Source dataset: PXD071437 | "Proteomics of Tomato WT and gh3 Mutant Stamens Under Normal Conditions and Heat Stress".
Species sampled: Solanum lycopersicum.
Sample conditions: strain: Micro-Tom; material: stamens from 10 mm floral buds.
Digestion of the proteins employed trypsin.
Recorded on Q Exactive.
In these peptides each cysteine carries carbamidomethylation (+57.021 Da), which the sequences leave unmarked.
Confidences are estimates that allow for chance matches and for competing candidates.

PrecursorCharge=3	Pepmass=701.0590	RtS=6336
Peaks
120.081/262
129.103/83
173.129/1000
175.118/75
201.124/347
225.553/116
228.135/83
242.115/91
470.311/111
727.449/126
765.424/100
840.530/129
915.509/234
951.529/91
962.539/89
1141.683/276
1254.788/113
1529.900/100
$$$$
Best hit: SIASTINCLSTLLKEPVVR, high, 90%
Chemical formula: C91H161N25O29S | Calculated mass: 2100.1613 Da | Mass error: -2.9 ppm | Intensity explained: 73% | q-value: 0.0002 | Protein match: V-type proton ATPase subunit H (A0A3Q7HZQ4) | Organism: Solanum lycopersicum | Neutral mass: 2100.155 Da
Matched peaks: 175.12 [y1]; 470.31 [y4]; 727.45 [y6]; 840.53 [y7]; 1141.68 [y10]; 1254.79 [y11]; 915.51 [y16^2]; 201.12 [b2]; 173.13 [a2]; 228.14 [int IN]